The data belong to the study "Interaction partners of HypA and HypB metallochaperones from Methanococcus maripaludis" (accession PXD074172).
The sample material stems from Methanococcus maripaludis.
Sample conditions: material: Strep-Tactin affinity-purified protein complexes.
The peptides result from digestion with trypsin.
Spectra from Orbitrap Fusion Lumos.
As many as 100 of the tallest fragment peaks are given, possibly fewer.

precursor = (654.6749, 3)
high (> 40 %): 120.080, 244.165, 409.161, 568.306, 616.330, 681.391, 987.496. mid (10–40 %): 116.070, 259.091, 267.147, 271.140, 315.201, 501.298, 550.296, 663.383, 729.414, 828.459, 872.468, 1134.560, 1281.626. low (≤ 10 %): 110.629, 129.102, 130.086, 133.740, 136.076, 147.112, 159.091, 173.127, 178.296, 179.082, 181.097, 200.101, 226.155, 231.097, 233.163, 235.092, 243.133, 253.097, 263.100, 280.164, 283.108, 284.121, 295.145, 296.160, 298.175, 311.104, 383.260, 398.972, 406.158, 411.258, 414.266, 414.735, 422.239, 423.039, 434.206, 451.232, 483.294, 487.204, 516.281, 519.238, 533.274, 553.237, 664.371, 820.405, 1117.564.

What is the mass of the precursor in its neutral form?
Neutral mass: 1961.003 Da; formula: (m/z − 1.00728) × 3.

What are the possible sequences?
QAAPTVIFFDEIDSIAPK, 0.99

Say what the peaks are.
120.080: imm F | 244.165: y2 | 987.496: y9 | 568.306: b6 | 681.391: b7 | 1134.560: y10 | 315.201: y3 | 872.468: y8 | 550.296: b6-H2O | 828.459: b8 | 1281.626: y11 | 267.147: int FF-CO | 271.140: b3 | 663.383: b7-H2O | 129.102: y1-H2O | 263.100: int FD | 226.155: y2-H2O | 411.258: y4-NH3 | 298.175: y3-NH3 | 147.112: y1 | 200.101: b2 | 130.086: y1-NH3 | 295.145: int FF | 451.232: b5-H2O | 243.133: int EI